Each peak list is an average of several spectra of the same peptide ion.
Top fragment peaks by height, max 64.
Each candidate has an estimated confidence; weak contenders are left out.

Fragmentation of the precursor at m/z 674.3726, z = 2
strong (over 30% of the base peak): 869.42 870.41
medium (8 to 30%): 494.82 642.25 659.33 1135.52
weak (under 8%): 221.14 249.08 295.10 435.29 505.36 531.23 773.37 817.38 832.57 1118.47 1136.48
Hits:
1) VLEHPIQQLDR: strong
Mods: none; Chemical formula: C59H98N18O18; Explained intensity: 90%; Order not fixed by the main ion series: V1-L2, E3-H4, P5-I6, Q8-R11
Marked peaks:
m/z 435.29: y7²⁺
m/z 494.82: y8-H2O²⁺
m/z 531.23: y4
m/z 642.25: y5-NH3
m/z 659.33: y5
m/z 817.38: b7
m/z 869.42: y7
m/z 870.41: y7+i
m/z 1118.47: y9-NH3
m/z 1135.52: y9
m/z 1136.48: y9+i

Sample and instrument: The sample originates from Zea mays. Ion dissociation was performed by HCD. Fragment masses are of low resolution, good to about 0.5 m/z.